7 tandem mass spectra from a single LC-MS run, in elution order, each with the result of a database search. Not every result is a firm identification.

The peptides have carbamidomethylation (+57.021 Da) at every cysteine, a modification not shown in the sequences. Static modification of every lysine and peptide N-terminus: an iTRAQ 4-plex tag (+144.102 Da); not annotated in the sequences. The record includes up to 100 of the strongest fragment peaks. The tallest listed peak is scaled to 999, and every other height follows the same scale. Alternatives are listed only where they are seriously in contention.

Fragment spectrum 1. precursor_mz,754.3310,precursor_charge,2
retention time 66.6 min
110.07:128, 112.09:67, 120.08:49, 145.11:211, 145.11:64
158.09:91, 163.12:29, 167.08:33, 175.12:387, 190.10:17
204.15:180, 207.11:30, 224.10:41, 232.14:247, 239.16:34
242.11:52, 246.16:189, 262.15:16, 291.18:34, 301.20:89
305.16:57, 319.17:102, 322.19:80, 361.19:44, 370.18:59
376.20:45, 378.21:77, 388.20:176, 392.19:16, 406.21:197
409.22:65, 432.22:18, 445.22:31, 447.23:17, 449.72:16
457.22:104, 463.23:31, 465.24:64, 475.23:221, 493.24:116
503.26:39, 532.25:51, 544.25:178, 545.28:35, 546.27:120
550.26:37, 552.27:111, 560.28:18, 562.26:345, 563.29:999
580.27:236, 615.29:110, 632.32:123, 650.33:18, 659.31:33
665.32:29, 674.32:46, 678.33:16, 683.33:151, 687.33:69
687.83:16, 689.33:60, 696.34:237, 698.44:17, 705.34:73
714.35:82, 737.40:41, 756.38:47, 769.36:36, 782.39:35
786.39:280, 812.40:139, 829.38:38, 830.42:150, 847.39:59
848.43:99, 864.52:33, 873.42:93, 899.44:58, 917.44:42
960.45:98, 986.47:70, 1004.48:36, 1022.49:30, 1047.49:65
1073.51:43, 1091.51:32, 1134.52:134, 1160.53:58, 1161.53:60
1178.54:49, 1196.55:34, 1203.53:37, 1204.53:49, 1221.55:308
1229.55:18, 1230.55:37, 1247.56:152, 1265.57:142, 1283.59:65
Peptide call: SSSSSPTS[Phospho]PGSFR
Reliability: 90%
Could also be: SSSSS[Phospho]PTSPGSFR - 5%
The fragments leave the site open.
Mods: phosphorylation on S8 | Matched intensity: 53%
What each peak is, taking the likeliest candidate: y1 = 175.12 | y2 = 322.19 | y3 = 409.22 | y5 = 563.29 | b1 = 232.14 | b2 = 319.17 | b3 = 406.21 | b4 = 493.24 | b5 = 580.27 | y1-NH3 = 158.09 | y2-NH3 = 305.16 | y3-NH3 = 392.19 | y5-H2O = 545.28 | y5-NH3 = 546.27 | y6-H3PO4 = 632.32 | y8-H3PO4 = 830.42 | y9-H3PO4 = 917.44 | y10-H3PO4 = 1004.48 | y11-H3PO4 = 1091.51 | y12-H3PO4 = 1178.54 | b3-H2O = 388.20 | b4-H2O = 475.23 | b5-H2O = 562.26 | b6-H2O = 659.31 | b8-H3PO4 = 847.39 | a1 = 204.15 | a2 = 291.18 | a3 = 378.21 | a4 = 465.24 | a5 = 552.27 | prec-H3PO4 2+ = 705.34 | internal PGS-H2O = 224.10 | internal PGS = 242.11 | R-NH3 immonium = 112.09 | F immonium = 120.08 | tag ion = 145.11

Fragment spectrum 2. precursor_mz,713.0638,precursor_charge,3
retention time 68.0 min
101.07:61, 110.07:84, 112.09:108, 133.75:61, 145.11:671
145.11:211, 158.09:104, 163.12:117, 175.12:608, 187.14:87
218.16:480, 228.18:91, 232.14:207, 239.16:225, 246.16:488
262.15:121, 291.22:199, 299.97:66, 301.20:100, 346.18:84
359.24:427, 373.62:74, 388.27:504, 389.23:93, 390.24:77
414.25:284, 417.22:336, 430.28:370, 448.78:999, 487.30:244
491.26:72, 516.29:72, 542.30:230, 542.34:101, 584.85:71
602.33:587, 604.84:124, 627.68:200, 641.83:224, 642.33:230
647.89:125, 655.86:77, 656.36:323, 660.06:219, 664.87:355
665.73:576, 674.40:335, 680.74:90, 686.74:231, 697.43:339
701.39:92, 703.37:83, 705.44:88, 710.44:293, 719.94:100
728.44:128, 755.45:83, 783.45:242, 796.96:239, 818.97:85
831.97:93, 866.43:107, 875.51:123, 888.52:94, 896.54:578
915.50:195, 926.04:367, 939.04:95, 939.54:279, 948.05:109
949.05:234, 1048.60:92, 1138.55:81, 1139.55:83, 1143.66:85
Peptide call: TLAGDVKTS[Phospho]PPRSAPK
Reliability: 95%
Mods: phosphorylation on S9 | Matched intensity: 36%
What each peak is: y1 = 291.22 | y2 = 388.27 | y7 = 896.54 | y7 2+ = 448.78 | b1 = 246.16 | b2 = 359.24 | b3 = 430.28 | b4 = 487.30 | b5 = 602.33 | b6 = 701.39 | b9-H3PO4 = 1143.66 | a1 = 218.16 | R-NH3 immonium = 112.09 | tag ion = 145.11

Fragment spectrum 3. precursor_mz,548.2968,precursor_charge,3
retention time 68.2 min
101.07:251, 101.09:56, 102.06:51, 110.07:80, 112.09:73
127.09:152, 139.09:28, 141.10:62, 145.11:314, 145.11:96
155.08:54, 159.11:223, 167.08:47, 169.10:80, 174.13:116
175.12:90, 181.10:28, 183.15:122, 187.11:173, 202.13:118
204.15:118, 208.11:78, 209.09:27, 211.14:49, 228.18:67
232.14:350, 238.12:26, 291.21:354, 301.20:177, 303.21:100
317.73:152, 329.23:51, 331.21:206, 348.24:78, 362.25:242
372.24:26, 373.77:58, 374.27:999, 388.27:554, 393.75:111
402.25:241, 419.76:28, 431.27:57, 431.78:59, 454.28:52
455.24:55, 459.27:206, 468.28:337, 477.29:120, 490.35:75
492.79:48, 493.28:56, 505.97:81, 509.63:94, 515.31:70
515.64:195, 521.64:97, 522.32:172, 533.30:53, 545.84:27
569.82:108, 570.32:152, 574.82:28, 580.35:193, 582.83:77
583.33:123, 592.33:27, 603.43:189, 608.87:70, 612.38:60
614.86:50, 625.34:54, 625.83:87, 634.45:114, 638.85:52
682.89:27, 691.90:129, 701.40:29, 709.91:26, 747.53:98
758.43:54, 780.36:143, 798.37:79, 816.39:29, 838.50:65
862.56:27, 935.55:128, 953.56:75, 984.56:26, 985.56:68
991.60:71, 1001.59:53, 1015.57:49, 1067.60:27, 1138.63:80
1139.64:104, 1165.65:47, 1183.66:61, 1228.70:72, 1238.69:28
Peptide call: GPSS[Phospho]VEDIKAK
Reliability: 80%
Could also be: GPS[Phospho]SVEDIKAK - 20%
The fragments leave the site open.
What each peak is, taking the likeliest candidate: y1 = 291.21 | y2 = 362.25 | y3 = 634.45 | y3 2+ = 317.73 | y4 = 747.53 | y4 2+ = 374.27 | y5 = 862.56 | y5 2+ = 431.78 | y6 = 991.60 | y7 2+ = 545.84 | b1 = 202.13 | y8-H3PO4 2+ = 580.35 | b4-H3PO4 = 455.24 | b7-H3PO4 = 798.37 | b9-H3PO4 = 1183.66 | b9-H3PO4 2+ = 592.33 | a1 = 174.13 | prec-H3PO4 3+ = 515.64 | E immonium = 102.06 | tag ion = 145.11

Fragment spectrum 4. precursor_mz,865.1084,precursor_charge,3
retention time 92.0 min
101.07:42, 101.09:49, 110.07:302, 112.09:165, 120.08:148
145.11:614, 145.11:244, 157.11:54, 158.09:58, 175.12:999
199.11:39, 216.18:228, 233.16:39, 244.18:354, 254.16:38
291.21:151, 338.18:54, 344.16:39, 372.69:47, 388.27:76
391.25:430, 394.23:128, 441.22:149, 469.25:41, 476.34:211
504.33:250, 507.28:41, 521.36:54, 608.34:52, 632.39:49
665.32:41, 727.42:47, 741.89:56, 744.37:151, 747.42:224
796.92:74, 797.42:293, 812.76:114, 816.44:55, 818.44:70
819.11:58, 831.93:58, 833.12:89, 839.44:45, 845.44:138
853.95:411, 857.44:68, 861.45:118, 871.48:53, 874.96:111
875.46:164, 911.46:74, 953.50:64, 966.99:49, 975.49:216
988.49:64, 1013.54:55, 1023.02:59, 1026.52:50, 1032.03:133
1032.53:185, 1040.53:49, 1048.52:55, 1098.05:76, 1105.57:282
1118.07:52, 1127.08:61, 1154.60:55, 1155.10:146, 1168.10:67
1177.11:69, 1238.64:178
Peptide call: VFLQDNPTRPTS[Phospho]PEAGNTLRR
Reliability: 90%
Mods: phosphorylation on S12 | Matched intensity: 47%
What each peak is: y1 = 175.12 | y7 2+ = 394.23 | y9 = 1013.54 | y9 2+ = 507.28 | b1 = 244.18 | b2 = 391.25 | b3 = 504.33 | b4 = 632.39 | b5 = 747.42 | b9 2+ = 608.34 | y1-H2O = 157.11 | y1-NH3 = 158.09 | y16-H3PO4 2+ = 874.96 | b12-H3PO4 2+ = 741.89 | b18-H3PO4 2+ = 1026.52 | a1 = 216.18 | a3 = 476.34 | internal AGNT = 344.16 | internal NPTR = 469.25 | Q immonium = 101.07 | R-NH3 immonium = 112.09 | F immonium = 120.08 | tag ion = 145.11 | y16-H3PO4 2+ isotope = 875.46

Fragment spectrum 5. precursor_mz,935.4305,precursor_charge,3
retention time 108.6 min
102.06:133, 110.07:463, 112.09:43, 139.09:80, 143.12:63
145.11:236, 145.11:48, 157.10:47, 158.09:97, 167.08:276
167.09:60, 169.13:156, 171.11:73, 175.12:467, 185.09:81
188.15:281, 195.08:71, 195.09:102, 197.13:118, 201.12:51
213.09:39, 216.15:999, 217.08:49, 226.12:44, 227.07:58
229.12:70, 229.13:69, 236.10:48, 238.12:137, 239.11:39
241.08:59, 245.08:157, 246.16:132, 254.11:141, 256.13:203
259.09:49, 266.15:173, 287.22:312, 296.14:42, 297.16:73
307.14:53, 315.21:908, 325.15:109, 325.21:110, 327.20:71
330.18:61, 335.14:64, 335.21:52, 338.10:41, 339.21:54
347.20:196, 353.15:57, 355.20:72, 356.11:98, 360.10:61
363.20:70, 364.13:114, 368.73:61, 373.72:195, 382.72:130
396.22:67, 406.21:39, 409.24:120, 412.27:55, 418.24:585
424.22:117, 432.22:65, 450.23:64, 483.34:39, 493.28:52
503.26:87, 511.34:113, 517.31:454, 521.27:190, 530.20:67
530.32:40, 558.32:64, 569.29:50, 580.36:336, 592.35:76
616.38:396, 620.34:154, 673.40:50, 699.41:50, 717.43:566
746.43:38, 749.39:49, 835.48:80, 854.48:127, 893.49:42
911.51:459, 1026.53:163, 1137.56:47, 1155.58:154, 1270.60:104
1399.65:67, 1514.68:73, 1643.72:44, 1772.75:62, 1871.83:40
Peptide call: AVPVS[Phospho]PSAVEEDEDEDGHTVVATAR
Reliability: 98%
Mods: phosphorylation on S5 | Matched intensity: 77%
What each peak is: y1 = 175.12 | y2 = 246.16 | y3 = 347.20 | y4 = 418.24 | y5 = 517.31 | y6 = 616.38 | y7 = 717.43 | y8 = 854.48 | y9 = 911.51 | y10 = 1026.53 | y11 = 1155.58 | y12 = 1270.60 | y13 = 1399.65 | y14 = 1514.68 | y15 = 1643.72 | y16 = 1772.75 | y17 = 1871.83 | b1 = 216.15 | b2 = 315.21 | b3 = 412.27 | b4 = 511.34 | y1-NH3 = 158.09 | y2-NH3 = 229.13 | y3-NH3 = 330.18 | y7-H2O = 699.41 | y9-H2O = 893.49 | y11-H2O = 1137.56 | y11-H2O 2+ = 569.29 | b5-H3PO4 = 580.36 | b8-H3PO4 = 835.48 | a1 = 188.15 | a2 = 287.22 | a4 = 483.34 | internal AV-CO = 143.12 | internal PS-CO = 157.10 | internal PS-H2O = 167.08 | internal GH-CO = 167.09 | internal VP-CO = 169.13 | internal AV = 171.11 | internal PS = 185.09 | internal GH = 195.09 | internal VP = 197.13 | internal TV = 201.12 | internal ED-CO = 217.08 | internal ED-H2O = 227.07 | internal VE = 229.12 | internal PSA-H2O = 238.12 | internal HT = 239.11 | internal EE-H2O = 241.08 | internal ED = 245.08 | internal PSA = 256.13 | internal EE = 259.09 | internal GHT = 296.14 | internal PSAV = 355.20 | internal DED = 360.10 | internal PVS[Phospho] = 364.13 | E immonium = 102.06 | H immonium = 110.07 | R-NH3 immonium = 112.09 | tag ion = 145.11

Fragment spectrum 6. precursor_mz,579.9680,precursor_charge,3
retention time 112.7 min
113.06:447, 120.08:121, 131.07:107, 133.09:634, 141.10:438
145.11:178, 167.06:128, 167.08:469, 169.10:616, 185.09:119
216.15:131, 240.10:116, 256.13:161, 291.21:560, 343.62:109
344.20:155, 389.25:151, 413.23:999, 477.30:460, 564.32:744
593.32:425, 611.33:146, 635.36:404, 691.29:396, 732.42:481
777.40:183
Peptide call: AQS[Phospho]PTPSLPASWK
Reliability: 98%
Mods: phosphorylation on S3 | Matched intensity: 73%
What each peak is: y1 = 291.21 | y2 = 477.30 | y3 = 564.32 | y4 = 635.36 | y5 = 732.42 | b1 = 216.15 | b2 = 344.20 | b3-H3PO4 = 413.23 | b5-H3PO4 = 611.33 | b5-H2O = 691.29 | internal PA-CO = 141.10 | internal PS-H2O = 167.08 | internal PA = 169.10 | internal PS = 185.09 | internal PAS = 256.13 | tag ion = 145.11

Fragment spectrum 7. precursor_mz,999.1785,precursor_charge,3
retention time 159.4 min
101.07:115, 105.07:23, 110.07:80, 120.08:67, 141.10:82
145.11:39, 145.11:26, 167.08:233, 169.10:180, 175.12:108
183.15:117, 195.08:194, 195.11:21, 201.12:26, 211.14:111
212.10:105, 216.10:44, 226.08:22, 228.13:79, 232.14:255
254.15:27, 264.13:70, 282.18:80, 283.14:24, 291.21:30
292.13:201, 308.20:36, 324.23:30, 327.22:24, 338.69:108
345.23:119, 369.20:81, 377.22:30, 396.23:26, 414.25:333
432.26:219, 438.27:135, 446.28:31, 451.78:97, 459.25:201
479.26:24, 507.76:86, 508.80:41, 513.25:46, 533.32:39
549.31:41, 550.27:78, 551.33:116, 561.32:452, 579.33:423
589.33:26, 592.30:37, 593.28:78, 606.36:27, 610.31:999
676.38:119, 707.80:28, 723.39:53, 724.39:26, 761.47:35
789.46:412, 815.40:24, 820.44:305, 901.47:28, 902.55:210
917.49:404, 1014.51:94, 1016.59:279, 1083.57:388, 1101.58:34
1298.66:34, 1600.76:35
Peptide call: SLSFPILNPALSQSSQPS[Phospho]PPLPGSHGR
Reliability: 95%
Mods: phosphorylation on S18 | Matched intensity: 81%
What each peak is: y1 = 175.12 | y3 = 369.20 | y5 = 513.25 | y6 = 610.31 | y7 = 723.39 | y8 = 820.44 | y9 = 917.49 | y9 2+ = 459.25 | b1 = 232.14 | b2 = 345.23 | b3 = 432.26 | b4 = 579.33 | b5 = 676.38 | b6 = 789.46 | b7 = 902.55 | b8 = 1016.59 | y6-H2O = 592.30 | y6-NH3 = 593.28 | y11-H3PO4 = 1083.57 | y13-H3PO4 = 1298.66 | b2-H2O = 327.22 | b3-H2O = 414.25 | b4-H2O = 561.32 | a4 = 551.33 | a6 = 761.47 | internal PA-CO = 141.10 | internal PA = 169.10 | internal PI-CO = 183.15 | internal PP = 195.11 | internal LS = 201.12 | internal PI = 211.14 | internal NP = 212.10 | internal SQ = 216.10 | internal LN = 228.13 | internal PAL = 282.18 | internal NPA = 283.14 | internal PPL = 308.20 | internal PIL = 324.23 | internal LNPA = 396.23 | internal PILN = 438.27 | internal PILNPA = 606.36 | Q immonium = 101.07 | H immonium = 110.07 | F immonium = 120.08 | tag ion = 145.11

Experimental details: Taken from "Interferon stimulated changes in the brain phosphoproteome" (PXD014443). The sample is from Mus musculus. The study asks how type I interferon (IFN-α) changes protein phosphorylation in the brain. Primary mouse microglia and astrocytes were treated with IFN-α for 0, 5, 15 and 30 min, and cerebella of transgenic GIFN39 mice with brain-targeted IFN-α production were compared with wild-type mice. Conditions were multiplexed with isobaric labels, and peptides were split into phospho-enriched and non-phosphorylated populations with HILIC fractionation. Conditions of this sample: material: primary astrocytes; extract: singly phosphorylated peptides; fraction: 2. Proteins were proteolysed with trypsin. Instrument of acquisition: Q Exactive.